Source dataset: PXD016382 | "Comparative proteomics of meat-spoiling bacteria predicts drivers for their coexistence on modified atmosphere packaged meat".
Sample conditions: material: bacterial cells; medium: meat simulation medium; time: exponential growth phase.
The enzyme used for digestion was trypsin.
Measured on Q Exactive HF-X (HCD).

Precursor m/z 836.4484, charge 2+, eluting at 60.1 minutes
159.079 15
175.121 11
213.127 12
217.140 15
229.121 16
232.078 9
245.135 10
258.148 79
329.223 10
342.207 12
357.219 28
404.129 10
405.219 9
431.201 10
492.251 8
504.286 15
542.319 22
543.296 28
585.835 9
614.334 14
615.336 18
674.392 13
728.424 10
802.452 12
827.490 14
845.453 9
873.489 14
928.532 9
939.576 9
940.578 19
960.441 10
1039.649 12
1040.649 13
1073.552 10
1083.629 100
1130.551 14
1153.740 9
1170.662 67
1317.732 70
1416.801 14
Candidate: DLLASVDLAAEADQLK, 0.90
Intensity explained: 6%; Cleavages seen: 4 of 15; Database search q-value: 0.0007
Fragment assignments: b2 229.121 | b3 342.207 | y8 845.453 | y10 1073.552